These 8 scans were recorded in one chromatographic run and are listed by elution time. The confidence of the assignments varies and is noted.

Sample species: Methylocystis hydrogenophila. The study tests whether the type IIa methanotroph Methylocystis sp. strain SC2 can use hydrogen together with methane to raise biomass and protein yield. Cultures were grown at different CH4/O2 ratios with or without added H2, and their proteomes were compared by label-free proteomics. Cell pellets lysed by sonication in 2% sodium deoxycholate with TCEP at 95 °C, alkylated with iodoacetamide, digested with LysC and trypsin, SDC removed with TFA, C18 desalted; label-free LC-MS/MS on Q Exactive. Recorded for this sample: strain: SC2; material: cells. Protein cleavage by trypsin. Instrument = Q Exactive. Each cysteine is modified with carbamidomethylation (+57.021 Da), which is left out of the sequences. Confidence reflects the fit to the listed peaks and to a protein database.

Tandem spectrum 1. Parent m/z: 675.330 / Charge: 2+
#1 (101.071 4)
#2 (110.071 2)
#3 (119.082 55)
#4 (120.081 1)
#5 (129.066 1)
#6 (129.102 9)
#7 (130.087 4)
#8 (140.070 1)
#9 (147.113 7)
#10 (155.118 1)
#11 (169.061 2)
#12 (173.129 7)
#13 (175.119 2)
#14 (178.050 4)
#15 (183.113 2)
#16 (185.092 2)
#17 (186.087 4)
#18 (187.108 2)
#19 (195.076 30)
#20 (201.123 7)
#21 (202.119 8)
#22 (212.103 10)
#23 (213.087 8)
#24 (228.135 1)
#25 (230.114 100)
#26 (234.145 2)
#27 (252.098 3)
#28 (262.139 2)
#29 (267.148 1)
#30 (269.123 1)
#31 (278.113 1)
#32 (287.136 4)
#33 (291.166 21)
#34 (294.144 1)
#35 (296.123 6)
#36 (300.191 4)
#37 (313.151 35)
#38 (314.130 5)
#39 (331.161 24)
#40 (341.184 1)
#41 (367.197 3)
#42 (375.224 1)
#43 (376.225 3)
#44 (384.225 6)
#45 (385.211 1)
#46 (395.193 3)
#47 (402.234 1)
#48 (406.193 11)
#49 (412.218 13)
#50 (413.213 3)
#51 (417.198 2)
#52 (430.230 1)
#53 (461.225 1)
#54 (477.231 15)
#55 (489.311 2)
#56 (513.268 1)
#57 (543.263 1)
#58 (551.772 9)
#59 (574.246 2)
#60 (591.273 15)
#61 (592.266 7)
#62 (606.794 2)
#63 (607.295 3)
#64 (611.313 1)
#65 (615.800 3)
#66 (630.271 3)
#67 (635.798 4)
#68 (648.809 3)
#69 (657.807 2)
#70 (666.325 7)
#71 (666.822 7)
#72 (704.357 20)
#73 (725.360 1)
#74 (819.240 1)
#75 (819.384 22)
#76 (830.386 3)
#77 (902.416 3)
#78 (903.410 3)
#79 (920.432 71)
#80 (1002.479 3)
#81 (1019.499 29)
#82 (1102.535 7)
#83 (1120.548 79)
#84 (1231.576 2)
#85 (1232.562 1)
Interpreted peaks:
| m/z | ion |
|---|---|
| 101.07 | Imm-Q |
| 129.10 | y1-H2O |
| 130.09 | y1-NH3 |
| 147.11 | y1 |
| 173.13 | TV-CO internal |
| 183.11 | TV-H2O internal |
| 186.09 | NA internal |
| 201.12 | TV internal |
| 202.12 | a2 |
| 212.10 | b2-H2O |
| 213.09 | b2-NH3 |
| 228.14 | LN internal |
| 230.11 | b2 |
| 234.15 | y2 |
| 287.14 | y6-H2O(2+) |
| 291.17 | y3 |
| 313.15 | b3-H2O |
| 331.16 | b3 |
| 402.23 | a4 |
| 406.19 | y4 |
| 412.22 | b4-H2O |
| 417.20 | TVTN(deam) internal |
| 430.23 | b4 |
| 477.23 | y5 |
| 513.27 | b5-H2O |
| 551.77 | y11-H2O(2+) |
| 574.25 | y6-NH3 |
| 591.27 | y6 |
| 615.80 | y12-H2O(2+) |
| 666.33 | parent-H2O(2+) |
| 666.82 | parent-NH3(2+) |
| 704.36 | y7 |
| 819.38 | y8 |
| 902.42 | y9-H2O |
| 903.41 | y9-NH3 |
| 920.43 | y9 |
| 1002.48 | y10-NH3 |
| 1019.50 | y10 |
| 1102.54 | y11-H2O |
| 1120.55 | y11 |
| 1231.58 | y12-NH3 |
Peptide: TQTVTN(deam)LNADGSK
P(correct): 99%

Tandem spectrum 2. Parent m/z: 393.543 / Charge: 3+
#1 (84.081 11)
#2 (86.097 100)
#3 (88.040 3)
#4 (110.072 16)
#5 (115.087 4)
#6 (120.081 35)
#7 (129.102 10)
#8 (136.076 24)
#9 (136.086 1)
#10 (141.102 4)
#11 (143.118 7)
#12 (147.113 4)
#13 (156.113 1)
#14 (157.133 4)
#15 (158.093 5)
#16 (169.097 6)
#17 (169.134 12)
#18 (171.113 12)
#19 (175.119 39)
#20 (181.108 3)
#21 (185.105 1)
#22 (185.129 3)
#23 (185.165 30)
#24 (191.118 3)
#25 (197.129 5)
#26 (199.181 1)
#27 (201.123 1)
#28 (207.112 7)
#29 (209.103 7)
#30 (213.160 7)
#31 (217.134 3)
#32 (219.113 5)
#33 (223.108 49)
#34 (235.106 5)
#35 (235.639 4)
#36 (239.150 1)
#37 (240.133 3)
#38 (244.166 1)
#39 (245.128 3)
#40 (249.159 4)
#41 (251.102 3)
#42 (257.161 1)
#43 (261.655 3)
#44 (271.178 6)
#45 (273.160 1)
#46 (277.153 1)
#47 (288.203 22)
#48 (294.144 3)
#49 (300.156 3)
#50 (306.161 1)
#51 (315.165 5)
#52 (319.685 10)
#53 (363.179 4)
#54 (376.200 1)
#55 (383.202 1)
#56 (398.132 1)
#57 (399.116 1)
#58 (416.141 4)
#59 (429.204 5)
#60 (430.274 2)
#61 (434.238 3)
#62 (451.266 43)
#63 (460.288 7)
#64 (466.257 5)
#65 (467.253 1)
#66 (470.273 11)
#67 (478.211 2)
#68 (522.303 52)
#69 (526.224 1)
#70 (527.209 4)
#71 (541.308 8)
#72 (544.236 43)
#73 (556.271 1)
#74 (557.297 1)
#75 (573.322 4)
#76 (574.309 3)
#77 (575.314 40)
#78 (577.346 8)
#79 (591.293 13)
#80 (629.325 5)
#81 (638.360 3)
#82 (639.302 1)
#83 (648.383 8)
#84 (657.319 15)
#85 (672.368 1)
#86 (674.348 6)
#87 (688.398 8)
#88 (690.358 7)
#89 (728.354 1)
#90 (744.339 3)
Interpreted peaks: no ion series assigned
Peptide: unknown

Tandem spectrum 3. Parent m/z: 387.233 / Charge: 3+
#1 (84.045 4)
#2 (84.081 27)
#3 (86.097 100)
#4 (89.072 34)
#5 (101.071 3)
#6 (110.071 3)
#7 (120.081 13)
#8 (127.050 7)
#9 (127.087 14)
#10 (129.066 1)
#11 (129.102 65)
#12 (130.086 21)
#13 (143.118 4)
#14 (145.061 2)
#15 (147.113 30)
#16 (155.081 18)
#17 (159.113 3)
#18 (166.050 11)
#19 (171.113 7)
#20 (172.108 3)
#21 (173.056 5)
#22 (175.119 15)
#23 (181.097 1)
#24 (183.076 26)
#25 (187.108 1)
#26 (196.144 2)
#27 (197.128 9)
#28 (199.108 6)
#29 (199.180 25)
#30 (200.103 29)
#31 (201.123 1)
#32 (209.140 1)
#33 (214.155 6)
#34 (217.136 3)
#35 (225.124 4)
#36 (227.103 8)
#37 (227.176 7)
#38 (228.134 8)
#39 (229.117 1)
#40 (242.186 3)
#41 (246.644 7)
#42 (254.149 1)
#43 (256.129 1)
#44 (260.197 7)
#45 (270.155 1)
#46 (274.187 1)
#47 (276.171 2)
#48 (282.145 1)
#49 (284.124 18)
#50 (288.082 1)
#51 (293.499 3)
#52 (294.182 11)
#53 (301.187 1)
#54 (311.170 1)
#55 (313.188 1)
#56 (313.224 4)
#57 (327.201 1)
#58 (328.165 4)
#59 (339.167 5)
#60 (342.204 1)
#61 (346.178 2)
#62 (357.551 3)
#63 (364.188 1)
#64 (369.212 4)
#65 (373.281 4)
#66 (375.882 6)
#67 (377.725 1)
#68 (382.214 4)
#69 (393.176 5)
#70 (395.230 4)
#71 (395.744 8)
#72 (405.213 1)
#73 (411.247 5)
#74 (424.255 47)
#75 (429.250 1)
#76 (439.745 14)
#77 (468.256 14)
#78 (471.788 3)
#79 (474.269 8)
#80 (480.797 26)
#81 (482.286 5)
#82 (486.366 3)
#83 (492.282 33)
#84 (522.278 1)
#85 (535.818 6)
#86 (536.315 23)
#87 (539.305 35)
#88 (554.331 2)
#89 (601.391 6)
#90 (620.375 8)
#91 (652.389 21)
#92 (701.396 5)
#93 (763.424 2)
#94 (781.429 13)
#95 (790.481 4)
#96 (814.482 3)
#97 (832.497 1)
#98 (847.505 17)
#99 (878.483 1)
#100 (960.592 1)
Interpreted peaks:
| m/z | ion |
|---|---|
| 84.08 | Imm-K-NH3 |
| 86.10 | Imm-L/I |
| 129.10 | y1-H2O |
| 130.09 | y1-NH3 |
| 147.11 | y1 |
| 171.11 | a2 |
| 181.10 | b2-H2O |
| 199.11 | b2 |
| 294.18 | b3-H2O |
| 301.19 | y3 |
| 369.21 | b4 |
| 395.74 | y7(2+) |
| 424.26 | y8(2+) |
| 480.80 | y9(2+) |
| 790.48 | y7 |
| 847.51 | y8 |
| 960.59 | y9 |
Peptide: TPIGVKVYGPK selected as M+1
P(correct): 85%
Lower-ranked matches: something else [15%]

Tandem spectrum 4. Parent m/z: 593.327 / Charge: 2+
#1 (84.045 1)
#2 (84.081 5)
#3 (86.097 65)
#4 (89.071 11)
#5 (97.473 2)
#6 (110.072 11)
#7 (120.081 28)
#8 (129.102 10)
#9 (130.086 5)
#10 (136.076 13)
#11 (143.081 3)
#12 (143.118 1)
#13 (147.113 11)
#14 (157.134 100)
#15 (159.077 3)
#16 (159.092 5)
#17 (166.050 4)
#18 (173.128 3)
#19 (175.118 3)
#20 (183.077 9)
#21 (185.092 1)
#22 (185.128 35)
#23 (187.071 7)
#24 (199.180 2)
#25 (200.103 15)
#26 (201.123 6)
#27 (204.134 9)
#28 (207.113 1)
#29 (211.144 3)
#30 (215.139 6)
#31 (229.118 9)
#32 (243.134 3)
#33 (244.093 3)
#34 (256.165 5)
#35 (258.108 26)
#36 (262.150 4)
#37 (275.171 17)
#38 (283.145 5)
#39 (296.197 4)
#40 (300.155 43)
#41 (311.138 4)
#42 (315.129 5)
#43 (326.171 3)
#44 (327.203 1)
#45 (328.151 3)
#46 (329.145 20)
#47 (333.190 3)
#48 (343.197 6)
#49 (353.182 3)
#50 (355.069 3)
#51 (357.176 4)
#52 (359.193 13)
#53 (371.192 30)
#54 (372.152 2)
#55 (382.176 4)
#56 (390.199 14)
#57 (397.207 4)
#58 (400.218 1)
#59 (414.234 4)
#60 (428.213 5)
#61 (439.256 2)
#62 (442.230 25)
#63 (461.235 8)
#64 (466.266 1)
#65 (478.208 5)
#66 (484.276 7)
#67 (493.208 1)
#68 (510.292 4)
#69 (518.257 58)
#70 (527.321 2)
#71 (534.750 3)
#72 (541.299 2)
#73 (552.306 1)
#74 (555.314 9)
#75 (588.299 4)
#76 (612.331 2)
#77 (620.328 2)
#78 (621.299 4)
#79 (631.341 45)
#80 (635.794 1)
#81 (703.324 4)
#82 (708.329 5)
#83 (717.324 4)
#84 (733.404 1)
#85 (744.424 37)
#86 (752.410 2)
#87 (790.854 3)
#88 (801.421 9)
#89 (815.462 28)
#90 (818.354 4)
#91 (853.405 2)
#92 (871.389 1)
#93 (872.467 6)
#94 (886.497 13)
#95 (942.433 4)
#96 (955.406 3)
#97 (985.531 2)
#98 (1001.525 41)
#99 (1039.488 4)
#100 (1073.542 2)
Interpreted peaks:
| m/z | ion |
|---|---|
| 84.08 | Imm-K-NH3 |
| 86.10 | Imm-L/I |
| 129.10 | y1-H2O |
| 130.09 | y1-NH3 |
| 143.08 | AA internal |
| 147.11 | y1 |
| 157.13 | a2 |
| 159.08 | DA-CO internal |
| 185.13 | b2 |
| 187.07 | DA internal |
| 201.12 | ID-CO internal |
| 204.13 | y2 |
| 229.12 | ID internal |
| 244.09 | GAD internal |
| 256.17 | AAL internal |
| 258.11 | DAA internal |
| 275.17 | y3 |
| 300.16 | b3 |
| 315.13 | GADA internal |
| 343.20 | a4 |
| 353.18 | b4-H2O |
| 357.18 | IGAD internal |
| 371.19 | b4 |
| 390.20 | y4 |
| 414.23 | a5 |
| 442.23 | b5 |
| 461.24 | y5 |
| 518.26 | y6 |
| 527.32 | a6 |
| 555.31 | b6 |
| 631.34 | y7 |
| 744.42 | y8 |
| 815.46 | y9 |
| 886.50 | y10 |
| 1001.53 | y11 |
Peptide: AIDAALIGADAGK
P(correct): 99%

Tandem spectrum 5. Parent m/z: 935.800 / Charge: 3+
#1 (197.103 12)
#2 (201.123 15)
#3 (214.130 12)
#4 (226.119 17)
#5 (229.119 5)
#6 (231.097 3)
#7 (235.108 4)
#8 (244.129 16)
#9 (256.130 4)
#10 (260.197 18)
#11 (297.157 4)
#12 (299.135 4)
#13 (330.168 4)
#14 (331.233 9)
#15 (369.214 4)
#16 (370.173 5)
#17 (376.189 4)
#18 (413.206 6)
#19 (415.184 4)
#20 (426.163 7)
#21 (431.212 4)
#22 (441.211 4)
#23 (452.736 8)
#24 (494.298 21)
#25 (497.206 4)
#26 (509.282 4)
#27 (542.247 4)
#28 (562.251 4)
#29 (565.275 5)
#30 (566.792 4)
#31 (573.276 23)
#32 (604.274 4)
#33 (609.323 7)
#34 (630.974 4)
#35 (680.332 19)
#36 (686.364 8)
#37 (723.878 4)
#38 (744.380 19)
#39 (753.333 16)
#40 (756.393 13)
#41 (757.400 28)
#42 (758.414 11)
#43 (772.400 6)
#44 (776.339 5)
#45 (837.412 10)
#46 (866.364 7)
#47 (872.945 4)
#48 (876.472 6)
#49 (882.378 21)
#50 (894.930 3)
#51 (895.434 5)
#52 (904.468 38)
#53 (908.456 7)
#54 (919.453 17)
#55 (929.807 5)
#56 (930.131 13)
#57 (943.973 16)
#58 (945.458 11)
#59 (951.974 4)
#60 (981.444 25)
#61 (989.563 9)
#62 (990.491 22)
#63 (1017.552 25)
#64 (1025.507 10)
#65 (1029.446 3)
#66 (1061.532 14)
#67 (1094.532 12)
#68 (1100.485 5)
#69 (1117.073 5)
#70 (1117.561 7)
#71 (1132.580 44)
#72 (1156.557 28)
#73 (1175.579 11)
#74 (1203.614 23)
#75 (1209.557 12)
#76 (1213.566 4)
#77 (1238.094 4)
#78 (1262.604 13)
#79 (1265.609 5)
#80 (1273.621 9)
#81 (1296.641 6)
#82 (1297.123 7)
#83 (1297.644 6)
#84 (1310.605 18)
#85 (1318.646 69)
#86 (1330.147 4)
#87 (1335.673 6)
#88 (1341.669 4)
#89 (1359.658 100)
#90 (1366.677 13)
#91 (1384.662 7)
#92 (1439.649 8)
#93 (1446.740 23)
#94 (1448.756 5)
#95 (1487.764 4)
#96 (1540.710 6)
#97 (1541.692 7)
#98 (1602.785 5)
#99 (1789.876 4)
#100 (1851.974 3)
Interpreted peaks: no ion series assigned
Peptide: not identified

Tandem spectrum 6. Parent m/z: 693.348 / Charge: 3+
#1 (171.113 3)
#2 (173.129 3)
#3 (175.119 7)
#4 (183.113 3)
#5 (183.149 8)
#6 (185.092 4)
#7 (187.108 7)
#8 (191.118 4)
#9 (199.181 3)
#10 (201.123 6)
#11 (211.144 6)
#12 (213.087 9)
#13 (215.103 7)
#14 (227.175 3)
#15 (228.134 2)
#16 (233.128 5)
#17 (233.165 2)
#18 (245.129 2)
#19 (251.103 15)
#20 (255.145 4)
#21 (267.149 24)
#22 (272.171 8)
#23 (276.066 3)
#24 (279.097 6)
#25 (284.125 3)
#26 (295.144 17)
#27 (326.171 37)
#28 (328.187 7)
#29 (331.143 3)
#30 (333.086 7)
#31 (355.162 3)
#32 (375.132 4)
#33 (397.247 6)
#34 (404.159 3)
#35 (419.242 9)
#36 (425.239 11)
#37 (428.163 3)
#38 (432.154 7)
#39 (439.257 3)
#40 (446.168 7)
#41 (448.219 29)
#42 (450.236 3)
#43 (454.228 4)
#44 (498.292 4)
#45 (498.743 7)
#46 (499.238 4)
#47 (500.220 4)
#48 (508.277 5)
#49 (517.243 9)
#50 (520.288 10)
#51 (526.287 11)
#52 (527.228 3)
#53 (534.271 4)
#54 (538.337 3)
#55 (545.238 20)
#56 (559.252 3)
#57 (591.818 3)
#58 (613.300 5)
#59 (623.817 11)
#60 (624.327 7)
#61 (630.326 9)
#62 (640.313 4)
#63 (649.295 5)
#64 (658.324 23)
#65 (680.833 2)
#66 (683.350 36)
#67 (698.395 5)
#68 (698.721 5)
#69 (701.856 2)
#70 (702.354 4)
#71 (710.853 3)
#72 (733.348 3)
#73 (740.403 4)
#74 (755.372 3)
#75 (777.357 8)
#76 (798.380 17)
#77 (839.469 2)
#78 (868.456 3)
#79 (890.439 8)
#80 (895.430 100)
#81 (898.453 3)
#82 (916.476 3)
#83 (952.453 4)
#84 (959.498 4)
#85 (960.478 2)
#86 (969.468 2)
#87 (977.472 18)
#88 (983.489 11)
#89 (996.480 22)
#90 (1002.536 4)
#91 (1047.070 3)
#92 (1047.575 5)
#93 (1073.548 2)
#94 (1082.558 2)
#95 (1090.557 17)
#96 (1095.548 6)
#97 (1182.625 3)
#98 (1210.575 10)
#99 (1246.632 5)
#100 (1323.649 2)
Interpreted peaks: no ion series assigned
Peptide: no confident match

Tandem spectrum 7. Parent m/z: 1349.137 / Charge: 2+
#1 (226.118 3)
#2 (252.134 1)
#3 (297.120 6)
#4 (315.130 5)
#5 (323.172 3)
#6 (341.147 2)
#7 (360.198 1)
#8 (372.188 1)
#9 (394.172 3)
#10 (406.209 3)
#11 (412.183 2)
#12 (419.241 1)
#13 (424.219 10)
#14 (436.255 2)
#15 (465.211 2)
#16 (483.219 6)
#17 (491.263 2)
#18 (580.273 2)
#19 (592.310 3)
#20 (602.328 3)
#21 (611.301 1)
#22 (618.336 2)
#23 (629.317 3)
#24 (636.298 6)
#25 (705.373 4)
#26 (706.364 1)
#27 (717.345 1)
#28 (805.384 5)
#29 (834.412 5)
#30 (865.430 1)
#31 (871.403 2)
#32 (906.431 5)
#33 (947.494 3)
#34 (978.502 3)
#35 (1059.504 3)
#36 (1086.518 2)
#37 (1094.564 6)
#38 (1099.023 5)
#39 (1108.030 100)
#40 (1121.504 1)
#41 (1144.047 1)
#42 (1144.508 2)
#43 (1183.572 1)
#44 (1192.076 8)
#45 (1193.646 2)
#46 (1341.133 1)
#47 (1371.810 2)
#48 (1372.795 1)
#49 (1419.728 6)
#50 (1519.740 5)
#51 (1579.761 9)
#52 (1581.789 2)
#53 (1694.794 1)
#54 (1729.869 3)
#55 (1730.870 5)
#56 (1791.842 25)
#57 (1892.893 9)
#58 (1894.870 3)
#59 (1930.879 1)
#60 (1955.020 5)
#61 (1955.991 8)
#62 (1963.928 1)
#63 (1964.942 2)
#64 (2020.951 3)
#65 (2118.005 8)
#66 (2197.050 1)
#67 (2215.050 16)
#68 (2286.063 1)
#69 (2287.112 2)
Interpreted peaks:
| m/z | ion |
|---|---|
| 226.12 | QP internal |
| 252.13 | PPG internal |
| 297.12 | b3-H2O |
| 315.13 | b3 |
| 323.17 | APPG internal |
| 394.17 | b4-H2O |
| 412.18 | b4 |
| 419.24 | y3 |
| 424.22 | PPGAT internal |
| 465.21 | b5-H2O |
| 483.22 | b5 |
| 491.26 | PAPPGA internal |
| 580.27 | b6 |
| 618.34 | y6 |
| 705.37 | y7 |
| 805.38 | b9 |
| 906.43 | b10 |
| 947.49 | y9 |
| 1059.50 | y20(2+) |
| 1094.56 | y10 |
| 1099.02 | y21-H2O(2+) |
| 1108.03 | y21(2+) |
| 1183.57 | y23-NH3(2+) |
| 1192.08 | y23(2+) |
| 1419.73 | y13 |
| 1579.76 | y14 |
| 1694.79 | y15 |
| 1791.84 | y16 |
| 1892.89 | y17 |
| 1963.93 | y18 |
| 1964.94 | y18 M+1 |
| 2020.95 | y19 |
| 2118.01 | y20 |
| 2197.05 | y21-H2O |
| 2215.05 | y21 |
Peptide: EGQPAPPGATPDCPEVFVE(me)SGAAMLR
P(correct): 40%
Lower-ranked matches: something else [60%]

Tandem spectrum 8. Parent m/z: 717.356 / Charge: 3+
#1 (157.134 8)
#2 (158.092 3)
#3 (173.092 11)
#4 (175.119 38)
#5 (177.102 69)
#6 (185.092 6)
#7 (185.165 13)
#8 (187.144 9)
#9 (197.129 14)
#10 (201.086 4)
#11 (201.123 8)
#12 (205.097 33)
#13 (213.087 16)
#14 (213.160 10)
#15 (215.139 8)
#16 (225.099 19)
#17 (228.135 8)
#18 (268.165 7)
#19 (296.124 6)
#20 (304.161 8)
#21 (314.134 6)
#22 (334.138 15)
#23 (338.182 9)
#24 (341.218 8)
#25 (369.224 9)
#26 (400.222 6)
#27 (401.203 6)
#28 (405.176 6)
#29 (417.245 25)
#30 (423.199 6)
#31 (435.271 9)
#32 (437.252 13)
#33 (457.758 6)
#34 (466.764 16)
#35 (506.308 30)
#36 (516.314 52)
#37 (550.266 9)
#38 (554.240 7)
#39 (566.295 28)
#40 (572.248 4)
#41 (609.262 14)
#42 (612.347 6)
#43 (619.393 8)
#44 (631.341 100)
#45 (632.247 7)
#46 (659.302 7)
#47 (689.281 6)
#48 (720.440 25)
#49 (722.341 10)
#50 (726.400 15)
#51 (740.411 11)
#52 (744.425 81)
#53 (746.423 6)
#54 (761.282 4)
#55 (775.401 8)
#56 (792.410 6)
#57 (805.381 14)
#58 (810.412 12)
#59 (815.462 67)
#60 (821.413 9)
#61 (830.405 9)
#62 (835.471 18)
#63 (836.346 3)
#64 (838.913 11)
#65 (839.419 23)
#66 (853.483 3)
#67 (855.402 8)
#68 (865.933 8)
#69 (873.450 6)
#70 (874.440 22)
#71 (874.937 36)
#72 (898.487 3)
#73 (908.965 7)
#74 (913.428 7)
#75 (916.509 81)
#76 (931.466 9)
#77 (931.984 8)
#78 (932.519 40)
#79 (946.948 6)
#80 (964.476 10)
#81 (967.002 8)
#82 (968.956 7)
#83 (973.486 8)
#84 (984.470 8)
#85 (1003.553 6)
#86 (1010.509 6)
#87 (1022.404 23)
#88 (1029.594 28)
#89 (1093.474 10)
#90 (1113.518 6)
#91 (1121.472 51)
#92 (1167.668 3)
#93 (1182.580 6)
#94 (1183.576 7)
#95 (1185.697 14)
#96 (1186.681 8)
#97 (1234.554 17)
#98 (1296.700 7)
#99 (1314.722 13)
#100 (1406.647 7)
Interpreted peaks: no ion series assigned
Peptide: none found